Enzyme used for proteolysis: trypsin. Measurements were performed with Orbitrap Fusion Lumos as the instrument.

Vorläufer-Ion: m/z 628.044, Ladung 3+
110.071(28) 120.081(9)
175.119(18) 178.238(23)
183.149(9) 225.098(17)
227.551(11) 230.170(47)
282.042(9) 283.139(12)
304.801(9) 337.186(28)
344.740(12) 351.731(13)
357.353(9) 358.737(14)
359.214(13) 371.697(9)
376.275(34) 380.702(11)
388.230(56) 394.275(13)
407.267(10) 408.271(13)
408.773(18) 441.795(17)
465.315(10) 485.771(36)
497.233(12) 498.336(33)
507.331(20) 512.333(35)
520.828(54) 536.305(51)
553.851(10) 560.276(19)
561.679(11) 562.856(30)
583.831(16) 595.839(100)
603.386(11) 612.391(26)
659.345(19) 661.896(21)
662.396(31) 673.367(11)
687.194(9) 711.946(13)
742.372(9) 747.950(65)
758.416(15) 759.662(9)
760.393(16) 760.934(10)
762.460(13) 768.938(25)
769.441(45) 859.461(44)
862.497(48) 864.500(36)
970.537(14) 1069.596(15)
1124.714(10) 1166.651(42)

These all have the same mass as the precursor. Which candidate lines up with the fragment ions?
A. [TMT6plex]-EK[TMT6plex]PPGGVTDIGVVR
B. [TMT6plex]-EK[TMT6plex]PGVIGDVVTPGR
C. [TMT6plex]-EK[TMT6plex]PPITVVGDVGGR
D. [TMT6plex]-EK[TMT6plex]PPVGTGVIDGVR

(C)

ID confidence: firm, 99%
Fragment assignments: 175.119 y1, 230.170 whole tag, 358.737 b2²⁺, 359.214 b1, 388.230 y4, 407.267 b3²⁺, 512.333 b5²⁺, 553.851 b6-H2O²⁺, 560.276 y6, 562.856 b6²⁺, 583.831 y12²⁺, 603.386 b7-H2O²⁺, 612.391 b7²⁺, 659.345 y7, 747.950 b10²⁺, 758.416 y8, 762.460 y13²⁺, 859.461 y9, 1069.596 y11, 1124.714 b6, 1166.651 y12